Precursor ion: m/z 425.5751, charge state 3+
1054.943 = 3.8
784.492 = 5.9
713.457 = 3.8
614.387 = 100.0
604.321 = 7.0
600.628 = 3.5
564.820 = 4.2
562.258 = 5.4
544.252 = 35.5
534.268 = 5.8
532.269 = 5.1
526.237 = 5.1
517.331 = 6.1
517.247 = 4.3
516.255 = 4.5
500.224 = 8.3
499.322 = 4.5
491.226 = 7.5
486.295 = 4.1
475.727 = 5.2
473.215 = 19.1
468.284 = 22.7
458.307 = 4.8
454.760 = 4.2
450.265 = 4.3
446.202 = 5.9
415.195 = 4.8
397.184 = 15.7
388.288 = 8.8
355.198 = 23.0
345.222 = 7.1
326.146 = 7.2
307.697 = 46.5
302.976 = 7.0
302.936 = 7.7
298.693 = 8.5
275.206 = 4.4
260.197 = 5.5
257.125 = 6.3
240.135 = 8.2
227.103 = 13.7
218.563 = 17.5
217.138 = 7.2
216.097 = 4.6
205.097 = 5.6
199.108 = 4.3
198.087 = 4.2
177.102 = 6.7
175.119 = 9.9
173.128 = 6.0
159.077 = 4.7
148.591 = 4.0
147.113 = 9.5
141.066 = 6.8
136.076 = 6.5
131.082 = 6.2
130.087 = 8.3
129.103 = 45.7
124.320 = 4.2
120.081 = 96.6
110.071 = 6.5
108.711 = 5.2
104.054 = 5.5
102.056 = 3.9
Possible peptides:
- FGTGGAAVPEKIK (prob. 0.99)
Modifications: none
Share of listed intensity explained: 72%
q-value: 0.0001
Species: Homo sapiens
Neutral mass: 1273.703 Da
Order not shown by the fragments: F1-G2, T3-A6
Fragment annotation: 614.387 [y(5)], 120.081 [imm F], 307.697 [y(5) 2+], 129.103 [y(1)-H2O], 544.252 [b(7)-H2O], 355.198 [PEK internal], 468.284 [PEKI internal], 473.215 [b(6)-H2O], 227.103 [PE internal], 147.113 [y(1)], 388.288 [y(3)], 298.693 [y(5)-H2O 2+], 130.087 [y(1)-NH3], 491.226 [b(6)], 141.066 [GT-H2O internal], 177.102 [a(2)], 257.125 [GGAA internal], 131.082 [GT-CO internal], 517.331 [y(4)], 784.492 [y(7)], 534.268 [a(7)], 205.097 [b(2)], 260.197 [y(2)], 562.258 [b(7)], 159.077 [GT internal], 216.097 [GTG internal], 499.322 [y(4)-H2O], 199.108 [PE-CO internal], 198.087 [GTG-H2O internal], 102.056 [imm E], 713.457 [y(6)]

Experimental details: The sample comes from Homo sapiens. Sample details: strain: HEK293; material: cells; extract: FLAG immunoprecipitation. The protease here was trypsin. Instrument = Q Exactive HF; fragmentation = HCD.